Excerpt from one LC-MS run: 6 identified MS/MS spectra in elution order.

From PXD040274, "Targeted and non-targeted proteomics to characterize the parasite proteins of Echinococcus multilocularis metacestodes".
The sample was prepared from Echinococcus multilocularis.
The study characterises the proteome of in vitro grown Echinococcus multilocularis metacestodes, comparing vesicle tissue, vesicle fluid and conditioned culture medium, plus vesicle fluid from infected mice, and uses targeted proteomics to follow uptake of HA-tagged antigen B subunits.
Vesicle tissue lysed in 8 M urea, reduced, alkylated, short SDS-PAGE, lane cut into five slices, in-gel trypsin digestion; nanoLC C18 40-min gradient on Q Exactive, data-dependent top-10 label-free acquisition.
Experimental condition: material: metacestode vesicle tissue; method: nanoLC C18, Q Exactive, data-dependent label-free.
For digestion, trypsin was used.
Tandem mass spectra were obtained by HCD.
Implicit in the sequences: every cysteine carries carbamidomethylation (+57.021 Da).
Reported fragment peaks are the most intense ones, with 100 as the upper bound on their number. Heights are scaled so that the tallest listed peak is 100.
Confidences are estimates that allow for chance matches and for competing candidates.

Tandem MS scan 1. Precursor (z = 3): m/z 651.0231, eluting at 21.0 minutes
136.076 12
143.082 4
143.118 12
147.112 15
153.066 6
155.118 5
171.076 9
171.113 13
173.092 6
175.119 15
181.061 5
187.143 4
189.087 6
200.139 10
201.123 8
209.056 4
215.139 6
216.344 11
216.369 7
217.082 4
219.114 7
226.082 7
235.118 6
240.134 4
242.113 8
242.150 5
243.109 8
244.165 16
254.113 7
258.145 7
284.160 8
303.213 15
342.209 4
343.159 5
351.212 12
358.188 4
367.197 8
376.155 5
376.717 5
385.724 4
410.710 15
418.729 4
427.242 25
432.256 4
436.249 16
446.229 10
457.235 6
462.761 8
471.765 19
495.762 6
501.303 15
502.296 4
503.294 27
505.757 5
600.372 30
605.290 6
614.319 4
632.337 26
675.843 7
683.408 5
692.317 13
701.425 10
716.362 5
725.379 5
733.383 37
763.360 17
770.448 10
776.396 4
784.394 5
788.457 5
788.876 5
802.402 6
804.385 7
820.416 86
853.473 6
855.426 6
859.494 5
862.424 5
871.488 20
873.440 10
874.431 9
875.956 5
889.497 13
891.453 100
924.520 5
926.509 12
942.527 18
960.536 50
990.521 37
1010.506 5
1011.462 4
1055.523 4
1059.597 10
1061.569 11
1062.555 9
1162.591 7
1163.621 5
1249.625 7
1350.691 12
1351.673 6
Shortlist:
  KATSLVTSTAVASTEAERK isolated at M+1 (99%)
Calculated monoisotopic mass: 1949.0429 Da
Peak assignments: AV-CO internal at 143.118, y1 at 147.112, TS-H2O internal at 171.076, AV internal at 171.113, AT internal at 173.092, TS internal at 189.087, b2 at 200.139, SL internal at 201.123, VAS-H2O internal at 240.134, b5-H2O²⁺ at 242.150, VAS internal at 258.145, b3-NH3 at 284.160, y2 at 303.213, b7-H2O²⁺ at 342.209, b7²⁺ at 351.212, y6-H2O²⁺ at 358.188, y6²⁺ at 367.197, b8-H2O²⁺ at 385.724, y7²⁺ at 410.710, y3 at 432.256, b9-H2O²⁺ at 436.249, y8²⁺ at 446.229, b10-H2O²⁺ at 471.765, y9²⁺ at 495.762, b5 at 501.303, y4 at 503.294, b6 at 600.372, y5-H2O at 614.319, y5 at 632.337, y13²⁺ at 675.843, b7-H2O at 683.408, b7 at 701.425, y6-NH3 at 716.362, y14²⁺ at 725.379, y6 at 733.383, b8-H2O at 770.448, b8 at 788.457, y7-H2O at 802.402, y7 at 820.416, b9-H2O at 871.488, y8-H2O at 873.440, y8-NH3 at 874.431, y17²⁺ at 875.956, b9 at 889.497, y8 at 891.453, b10-H2O at 942.527, b10 at 960.536, y9 at 990.521, b11 at 1059.597, y10 at 1061.569, y11 at 1162.591, y12 at 1249.625, y13 at 1350.691

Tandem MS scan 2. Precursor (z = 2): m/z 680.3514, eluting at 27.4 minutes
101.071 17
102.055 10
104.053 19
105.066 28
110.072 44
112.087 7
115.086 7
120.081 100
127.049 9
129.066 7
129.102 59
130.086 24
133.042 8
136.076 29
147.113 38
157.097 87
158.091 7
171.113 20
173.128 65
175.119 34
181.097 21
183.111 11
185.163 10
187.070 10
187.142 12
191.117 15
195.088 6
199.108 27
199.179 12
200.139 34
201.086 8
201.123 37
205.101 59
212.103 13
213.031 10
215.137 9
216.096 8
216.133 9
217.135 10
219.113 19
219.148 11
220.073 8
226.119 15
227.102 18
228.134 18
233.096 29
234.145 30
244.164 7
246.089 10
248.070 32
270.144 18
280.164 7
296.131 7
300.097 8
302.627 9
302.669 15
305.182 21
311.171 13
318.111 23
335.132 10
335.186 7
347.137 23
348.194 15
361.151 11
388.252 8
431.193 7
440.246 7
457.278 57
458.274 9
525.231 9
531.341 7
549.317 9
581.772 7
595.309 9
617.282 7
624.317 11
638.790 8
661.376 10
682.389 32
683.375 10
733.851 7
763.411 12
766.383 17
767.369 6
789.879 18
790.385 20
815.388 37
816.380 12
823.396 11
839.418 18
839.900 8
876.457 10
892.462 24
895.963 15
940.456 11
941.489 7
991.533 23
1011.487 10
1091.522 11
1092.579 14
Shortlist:
  SLFAEEPQPNVK isolated at M+1 (99%)
Calculated monoisotopic mass: 1357.6878 Da
Peak assignments: imm Q at 101.071, imm E at 102.055, imm F at 120.081, y1-H2O at 129.102, y1-NH3 at 130.086, y1 at 147.113, a2 at 173.128, b2-H2O at 183.111, b2 at 201.123, PNV internal at 311.171, b3 at 348.194, y4-NH3 at 440.246, y4 at 457.278, y6 at 682.389

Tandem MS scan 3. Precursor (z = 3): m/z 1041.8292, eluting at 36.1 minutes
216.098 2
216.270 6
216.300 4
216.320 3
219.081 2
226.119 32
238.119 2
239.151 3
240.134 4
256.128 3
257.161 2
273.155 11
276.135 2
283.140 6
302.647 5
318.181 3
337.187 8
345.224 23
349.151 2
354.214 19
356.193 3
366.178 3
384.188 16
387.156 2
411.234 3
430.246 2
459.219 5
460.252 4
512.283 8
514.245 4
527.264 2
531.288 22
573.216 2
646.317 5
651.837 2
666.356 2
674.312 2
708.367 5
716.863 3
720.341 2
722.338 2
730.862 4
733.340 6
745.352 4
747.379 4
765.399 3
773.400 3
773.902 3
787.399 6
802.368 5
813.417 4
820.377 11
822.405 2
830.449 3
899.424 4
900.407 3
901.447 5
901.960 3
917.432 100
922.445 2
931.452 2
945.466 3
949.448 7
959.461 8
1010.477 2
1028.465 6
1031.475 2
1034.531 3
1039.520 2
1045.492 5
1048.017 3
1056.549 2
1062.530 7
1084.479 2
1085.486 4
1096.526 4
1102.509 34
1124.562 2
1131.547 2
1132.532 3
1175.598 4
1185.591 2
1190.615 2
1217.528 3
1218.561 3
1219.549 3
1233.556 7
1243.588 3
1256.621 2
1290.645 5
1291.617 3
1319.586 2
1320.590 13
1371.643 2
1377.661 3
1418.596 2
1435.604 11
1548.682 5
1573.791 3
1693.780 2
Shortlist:
  TGPQKPGFKDEAGFLLDSMGQPSSDADAVR isolated at M+2 (90%)
Calculated monoisotopic mass: 3120.4822 Da
Peak assignments: SM internal at 219.081, PQ internal at 226.119, b3-H2O at 238.119, b3 at 256.128, y2-NH3 at 257.161, AGF internal at 276.135, GPQ internal at 283.140, GFL internal at 318.181, y3 at 345.224, PQK internal at 354.214, a4 at 356.193, b4-H2O at 366.178, b4 at 384.188, GPQK internal at 411.234, KPGF internal at 430.246, y9²⁺ at 459.219, y4 at 460.252, b5 at 512.283, y10-H2O²⁺ at 514.245, y5 at 531.288, PSSDAD internal at 573.216, y6 at 646.317, b7 at 666.356, PGFKDE internal at 674.312, b14-NH3²⁺ at 722.338, b14²⁺ at 730.862, y7 at 733.340, b15²⁺ at 787.399, y8-H2O at 802.368, b8 at 813.417, y8 at 820.377, y9-H2O at 899.424, y9-NH3 at 900.407, b17²⁺ at 901.447, y9 at 917.432, y10-NH3 at 1028.465, b10-NH3 at 1039.520, y10 at 1045.492, b10 at 1056.549, y11-NH3 at 1085.486, y11 at 1102.509, b11 at 1185.591, y12 at 1233.556, b12 at 1256.621, y13 at 1320.590, y14-NH3 at 1418.596, y14 at 1435.604, y15 at 1548.682, b15 at 1573.791

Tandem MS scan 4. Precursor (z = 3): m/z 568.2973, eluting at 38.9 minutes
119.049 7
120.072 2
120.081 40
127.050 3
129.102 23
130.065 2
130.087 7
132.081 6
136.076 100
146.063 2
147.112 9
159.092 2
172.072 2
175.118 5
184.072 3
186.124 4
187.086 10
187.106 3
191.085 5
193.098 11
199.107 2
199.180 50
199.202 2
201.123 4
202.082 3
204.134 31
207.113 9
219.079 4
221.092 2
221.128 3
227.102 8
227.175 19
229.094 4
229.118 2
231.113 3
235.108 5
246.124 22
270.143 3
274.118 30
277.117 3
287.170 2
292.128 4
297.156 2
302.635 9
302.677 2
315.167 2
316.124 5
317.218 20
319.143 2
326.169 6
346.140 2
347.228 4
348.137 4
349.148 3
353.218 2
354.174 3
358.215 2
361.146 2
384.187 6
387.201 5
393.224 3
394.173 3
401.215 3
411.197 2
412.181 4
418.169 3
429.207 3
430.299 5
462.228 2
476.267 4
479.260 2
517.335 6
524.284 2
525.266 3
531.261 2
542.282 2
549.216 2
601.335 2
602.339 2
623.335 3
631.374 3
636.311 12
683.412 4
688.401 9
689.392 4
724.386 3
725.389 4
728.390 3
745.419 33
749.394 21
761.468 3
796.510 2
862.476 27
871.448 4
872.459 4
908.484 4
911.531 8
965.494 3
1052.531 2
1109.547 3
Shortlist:
  LIMSFGSGYGGNSLLGK isolated at M+2 (99%)
Calculated monoisotopic mass: 1699.8603 Da
Peak assignments: imm F at 120.081, y1-H2O at 129.102, y1-NH3 at 130.087, imm Y at 136.076, y1 at 147.112, GN internal at 172.072, NS-H2O internal at 184.072, y2-H2O at 186.124, y2-NH3 at 187.106, MS-CO internal at 191.085, GY-CO internal at 193.098, a2 at 199.180, SL internal at 201.123, NS internal at 202.082, y2 at 204.134, SF-CO internal at 207.113, MS internal at 219.079, GY internal at 221.092, b2 at 227.175, GGN internal at 229.094, SF internal at 235.108, SFG-H2O internal at 274.118, SFG internal at 292.128, NSL-H2O internal at 297.156, NSL internal at 315.167, GGNS internal at 316.124, y3 at 317.218, FGSG internal at 349.148, b3 at 358.215, y4 at 430.299, y5 at 517.335, y6 at 631.374, y7 at 688.401, y8-NH3 at 728.390, y8 at 745.419, y9 at 908.484, y10 at 965.494, y11 at 1052.531, y12 at 1109.547

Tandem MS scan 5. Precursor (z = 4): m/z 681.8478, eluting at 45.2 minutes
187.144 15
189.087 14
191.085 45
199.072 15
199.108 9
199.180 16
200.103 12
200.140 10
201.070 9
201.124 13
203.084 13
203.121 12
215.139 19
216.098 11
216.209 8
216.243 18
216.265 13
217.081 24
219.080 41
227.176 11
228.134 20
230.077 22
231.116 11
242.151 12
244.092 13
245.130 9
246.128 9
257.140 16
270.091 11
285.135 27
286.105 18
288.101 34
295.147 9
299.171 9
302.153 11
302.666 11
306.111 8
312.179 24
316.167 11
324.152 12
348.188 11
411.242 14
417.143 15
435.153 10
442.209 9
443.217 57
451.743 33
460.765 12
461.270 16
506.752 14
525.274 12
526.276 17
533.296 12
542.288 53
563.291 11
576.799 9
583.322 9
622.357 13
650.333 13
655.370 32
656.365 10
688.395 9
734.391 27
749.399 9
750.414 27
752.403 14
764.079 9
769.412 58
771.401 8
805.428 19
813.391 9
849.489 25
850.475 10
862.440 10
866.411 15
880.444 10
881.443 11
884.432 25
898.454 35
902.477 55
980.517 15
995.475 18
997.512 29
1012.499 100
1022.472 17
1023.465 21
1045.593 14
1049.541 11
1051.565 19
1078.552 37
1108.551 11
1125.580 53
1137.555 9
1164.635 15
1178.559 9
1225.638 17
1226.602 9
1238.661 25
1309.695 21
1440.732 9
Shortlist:
  MSSEPPEKVAQVMALLNENLVMHR isolated at M+1 (98%)
Calculated monoisotopic mass: 2722.3605 Da
Peak assignments: a2 at 191.085, b2-H2O at 201.070, b2 at 219.080, y6³⁺ at 257.140, b3-H2O at 288.101, y2-NH3 at 295.147, VAQ internal at 299.171, VMA internal at 302.153, b3 at 306.111, y2 at 312.179, MAL internal at 316.167, EPP internal at 324.152, b4-H2O at 417.143, b4 at 435.153, y3 at 443.217, y8²⁺ at 506.752, y4 at 542.288, y9²⁺ at 563.291, PPEKVA internal at 622.357, y5 at 655.370, y6 at 769.412, y7-H2O at 880.444, y7-H2O 13C at 881.443, y7 at 898.454, y8-NH3 at 995.475, y8 at 1012.499, y9-NH3 at 1108.551, y9 at 1125.580, y10 at 1238.661, y11 at 1309.695, y12 at 1440.732

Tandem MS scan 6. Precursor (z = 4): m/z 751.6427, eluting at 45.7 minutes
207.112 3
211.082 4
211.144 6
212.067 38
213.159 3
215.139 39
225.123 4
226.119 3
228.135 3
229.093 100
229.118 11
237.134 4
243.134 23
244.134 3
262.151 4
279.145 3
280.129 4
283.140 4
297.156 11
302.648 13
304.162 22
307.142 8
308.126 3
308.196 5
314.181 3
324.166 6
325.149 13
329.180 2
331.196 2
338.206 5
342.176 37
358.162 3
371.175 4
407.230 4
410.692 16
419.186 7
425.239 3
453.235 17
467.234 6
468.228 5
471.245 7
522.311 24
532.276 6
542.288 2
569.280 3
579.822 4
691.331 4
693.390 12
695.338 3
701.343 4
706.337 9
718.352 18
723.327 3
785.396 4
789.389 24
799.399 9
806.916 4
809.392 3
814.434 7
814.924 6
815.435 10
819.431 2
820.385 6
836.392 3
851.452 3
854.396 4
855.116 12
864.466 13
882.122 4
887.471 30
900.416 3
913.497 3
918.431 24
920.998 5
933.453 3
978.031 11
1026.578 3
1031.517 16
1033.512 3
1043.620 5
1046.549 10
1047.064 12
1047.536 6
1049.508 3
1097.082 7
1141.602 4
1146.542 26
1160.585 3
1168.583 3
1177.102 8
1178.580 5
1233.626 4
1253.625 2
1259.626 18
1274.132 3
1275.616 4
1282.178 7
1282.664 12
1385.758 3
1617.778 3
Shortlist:
  NNLPPICTHNIVQDNIDLVLCNLRR isolated at M+2 (99%)
Calculated monoisotopic mass: 3000.5386 Da
Peak assignments: b2-H2O at 211.082, LP internal at 211.144, b2-NH3 at 212.067, IV internal at 213.159, NL internal at 228.135, b2 at 229.093, ID internal at 229.118, LPP internal at 308.196, a3 at 314.181, b3-H2O at 324.166, b3-NH3 at 325.149, b3 at 342.176, PIC internal at 371.175, PPIC internal at 468.228, y8²⁺ at 522.311, PPICT internal at 569.280, y9²⁺ at 579.822, y11²⁺ at 693.390, y5-NH3 at 701.343, PPICTH internal at 706.337, PICTHN internal at 723.327, b7 at 809.392, y6-NH3 at 814.434, y13²⁺ at 814.924, y6-NH3 13C at 815.435, y21³⁺ at 855.116, y14²⁺ at 864.466, y22³⁺ at 887.471, y7-NH3 at 913.497, y15²⁺ at 920.998, y16²⁺ at 978.031, y8-NH3 at 1026.578, y8 at 1043.620, y17²⁺ at 1046.549, y18²⁺ at 1097.082, y9-NH3 at 1141.602, y19-NH3²⁺ at 1168.583, y19²⁺ at 1177.102, y20²⁺ at 1233.626, y21²⁺ at 1282.178, y11 at 1385.758